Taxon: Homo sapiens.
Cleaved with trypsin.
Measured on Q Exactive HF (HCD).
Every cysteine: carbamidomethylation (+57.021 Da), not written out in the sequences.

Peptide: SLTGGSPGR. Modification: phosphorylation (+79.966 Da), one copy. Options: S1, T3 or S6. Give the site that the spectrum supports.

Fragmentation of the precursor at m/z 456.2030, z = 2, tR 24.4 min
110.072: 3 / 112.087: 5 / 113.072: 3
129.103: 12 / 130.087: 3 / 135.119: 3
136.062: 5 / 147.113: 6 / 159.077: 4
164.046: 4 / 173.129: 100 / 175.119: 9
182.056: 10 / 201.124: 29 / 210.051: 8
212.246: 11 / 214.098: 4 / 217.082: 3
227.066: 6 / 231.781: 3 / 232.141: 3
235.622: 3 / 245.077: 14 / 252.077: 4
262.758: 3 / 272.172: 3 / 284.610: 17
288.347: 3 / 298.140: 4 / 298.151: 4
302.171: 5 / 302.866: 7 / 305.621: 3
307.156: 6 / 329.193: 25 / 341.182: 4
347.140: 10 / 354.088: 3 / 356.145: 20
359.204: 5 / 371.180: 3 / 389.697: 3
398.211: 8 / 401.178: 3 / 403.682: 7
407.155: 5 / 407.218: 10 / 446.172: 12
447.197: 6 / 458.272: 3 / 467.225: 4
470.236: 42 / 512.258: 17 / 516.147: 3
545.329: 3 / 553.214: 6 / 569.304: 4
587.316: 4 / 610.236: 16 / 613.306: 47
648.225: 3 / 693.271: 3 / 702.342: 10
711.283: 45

The site is S6, and the peptide is written SLTGGS(+79.97)PGR. When tested against b_3 at 302.171, y_5 at 553.214 and y_6 at 610.236, the placement at S6 holds and the placement at T3 does not. The assignment to S6 agrees with b_2 at 201.124, y_7^2 at 356.145 and y_7 at 711.283, while the assignment to S1 does not.

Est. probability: 99%
Fragment ions: a_2 173.13 | y_7-H3PO4 613.31 | y_7 711.28 | b_2 201.12 | y_3 329.19 | y_7^2 356.15 | y_6-H3PO4 512.26 | y_6 610.24 | precursor-H3PO4^2 407.22 | y_7-H2O^2 347.14 | y_1 175.12 | y_8-H2O^2 403.68 | precursor-H2O^2 447.20 | y_5 553.21 | y_7-H3PO4^2 307.16 | immonium R-NH3 112.09 | b_3 302.17 | int. TG 159.08 | b_4-H2O 341.18 | y_2 232.14 | y_6^2 305.62 | y_7-H2O 693.27